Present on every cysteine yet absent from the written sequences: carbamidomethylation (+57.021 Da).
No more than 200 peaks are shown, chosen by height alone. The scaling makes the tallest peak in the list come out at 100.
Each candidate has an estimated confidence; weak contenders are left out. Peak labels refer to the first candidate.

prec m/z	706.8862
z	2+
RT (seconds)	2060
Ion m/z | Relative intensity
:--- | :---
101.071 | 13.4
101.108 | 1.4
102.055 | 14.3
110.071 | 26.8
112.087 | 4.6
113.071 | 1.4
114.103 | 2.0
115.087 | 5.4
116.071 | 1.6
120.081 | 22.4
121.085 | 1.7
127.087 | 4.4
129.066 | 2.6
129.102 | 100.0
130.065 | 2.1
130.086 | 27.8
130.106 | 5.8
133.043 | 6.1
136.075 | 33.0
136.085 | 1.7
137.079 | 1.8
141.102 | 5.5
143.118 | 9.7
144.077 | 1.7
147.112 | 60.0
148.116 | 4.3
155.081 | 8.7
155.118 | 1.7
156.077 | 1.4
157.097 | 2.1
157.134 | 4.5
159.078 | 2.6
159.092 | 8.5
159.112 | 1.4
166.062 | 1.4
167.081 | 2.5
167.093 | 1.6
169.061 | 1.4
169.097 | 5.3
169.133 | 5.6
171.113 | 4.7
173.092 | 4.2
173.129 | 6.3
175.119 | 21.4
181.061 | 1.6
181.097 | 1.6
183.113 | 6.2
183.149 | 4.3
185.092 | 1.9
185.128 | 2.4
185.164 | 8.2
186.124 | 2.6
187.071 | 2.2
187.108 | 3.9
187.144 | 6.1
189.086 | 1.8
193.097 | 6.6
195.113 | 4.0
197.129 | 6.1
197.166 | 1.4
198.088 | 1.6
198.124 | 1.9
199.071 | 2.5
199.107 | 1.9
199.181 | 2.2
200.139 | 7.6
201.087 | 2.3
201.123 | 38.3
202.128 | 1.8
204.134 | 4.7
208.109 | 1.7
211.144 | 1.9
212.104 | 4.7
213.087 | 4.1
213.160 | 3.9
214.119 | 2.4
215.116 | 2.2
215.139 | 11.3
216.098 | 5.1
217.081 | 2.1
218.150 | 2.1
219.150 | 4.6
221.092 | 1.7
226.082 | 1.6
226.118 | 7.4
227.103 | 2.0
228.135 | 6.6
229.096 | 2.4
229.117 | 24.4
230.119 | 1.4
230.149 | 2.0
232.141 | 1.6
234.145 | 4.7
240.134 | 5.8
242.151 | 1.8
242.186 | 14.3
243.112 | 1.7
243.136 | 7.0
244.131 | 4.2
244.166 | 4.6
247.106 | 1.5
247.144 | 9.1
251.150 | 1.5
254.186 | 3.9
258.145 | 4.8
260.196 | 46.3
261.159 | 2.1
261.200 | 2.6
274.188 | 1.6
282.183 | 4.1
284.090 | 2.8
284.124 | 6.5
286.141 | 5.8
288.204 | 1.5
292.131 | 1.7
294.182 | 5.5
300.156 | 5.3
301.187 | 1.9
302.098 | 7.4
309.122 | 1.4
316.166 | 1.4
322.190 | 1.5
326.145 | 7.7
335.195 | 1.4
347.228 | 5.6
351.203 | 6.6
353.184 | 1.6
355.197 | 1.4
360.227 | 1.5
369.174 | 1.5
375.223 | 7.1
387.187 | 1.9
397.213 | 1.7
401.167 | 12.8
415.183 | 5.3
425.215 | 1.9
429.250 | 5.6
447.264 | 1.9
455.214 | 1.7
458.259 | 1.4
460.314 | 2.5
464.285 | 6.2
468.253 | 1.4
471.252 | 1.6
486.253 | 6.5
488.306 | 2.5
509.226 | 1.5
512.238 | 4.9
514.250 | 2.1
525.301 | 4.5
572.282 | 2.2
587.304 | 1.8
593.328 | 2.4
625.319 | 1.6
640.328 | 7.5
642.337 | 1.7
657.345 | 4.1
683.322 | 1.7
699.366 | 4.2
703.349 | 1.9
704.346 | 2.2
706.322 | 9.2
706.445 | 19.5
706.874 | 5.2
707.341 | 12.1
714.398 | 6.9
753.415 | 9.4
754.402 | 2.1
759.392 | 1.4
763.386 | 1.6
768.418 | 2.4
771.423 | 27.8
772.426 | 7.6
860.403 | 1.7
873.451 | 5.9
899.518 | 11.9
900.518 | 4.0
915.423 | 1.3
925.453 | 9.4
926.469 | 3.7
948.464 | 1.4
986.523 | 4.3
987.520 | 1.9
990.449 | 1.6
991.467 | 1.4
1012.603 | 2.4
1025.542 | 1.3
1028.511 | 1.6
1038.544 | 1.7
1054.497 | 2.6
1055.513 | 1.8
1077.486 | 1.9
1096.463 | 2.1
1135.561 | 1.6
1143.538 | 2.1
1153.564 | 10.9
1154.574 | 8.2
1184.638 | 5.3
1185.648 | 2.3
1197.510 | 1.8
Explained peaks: 147.112 -> y1, 260.196 -> y2, 375.223 -> y3, 488.306 -> y4, 714.398 -> y6, 771.423 -> y7, 899.518 -> y8, 1012.603 -> y9, 1184.638 -> y11, 657.345 -> y12++, 229.117 -> b2, 286.141 -> b3, 401.167 -> b4, 514.250 -> b5, 642.337 -> b6, 699.366 -> b7, 925.453 -> b9, 1038.544 -> b10, 1153.564 -> b11, 129.102 -> y1-H2O, 130.086 -> y1-NH3, 242.186 -> y2-H2O, 753.415 -> y7-H2O, 754.402 -> y7-NH3, 625.319 -> b6-NH3, 1135.561 -> b11-H2O, 201.123 -> a2, 258.145 -> a3, 486.253 -> a5, 284.124 -> internal GPE, 302.098 -> internal EGD, 415.183 -> internal EGDL, 455.214 -> internal PEID, 101.108 -> Imm-K, 102.055 -> Imm-E, 130.106 -> y1-H2O M+1, 148.116 -> y1 M+1, 202.128 -> a2 M+1, 230.119 -> b2 M+1, 261.200 -> y2 M+1, 772.426 -> y7 M+1, 900.518 -> y8 M+1, 1154.574 -> b11 M+1, 1185.648 -> y11 M+1
Potential peptides:
1. VEGDLKGPEIDIK | firm
Modifications: none
Molecular formula: C62H105N15O22
Monoisotopic mass: 1411.7559 Da
Mass error: +1.4 ppm
Backbone bonds with an ion: 11 of 12
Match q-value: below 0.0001
Organism: Homo sapiens

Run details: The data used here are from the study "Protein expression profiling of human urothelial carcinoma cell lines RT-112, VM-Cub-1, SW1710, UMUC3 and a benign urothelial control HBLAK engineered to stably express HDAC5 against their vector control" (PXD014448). Sample origin: Homo sapiens. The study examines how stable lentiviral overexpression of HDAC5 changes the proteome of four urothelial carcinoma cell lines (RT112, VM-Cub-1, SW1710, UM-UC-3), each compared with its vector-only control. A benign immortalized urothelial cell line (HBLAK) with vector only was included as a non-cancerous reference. Sample details: strain: UM-UC-3; material: cultured cells; genotype: HDAC5 overexpression (lentiviral); health: urothelial carcinoma; medium: DMEM GlutaMAX with 10% fetal calf serum. Digest: trypsin. The measurements used Q Exactive as the mass spectrometer and HCD for fragmentation.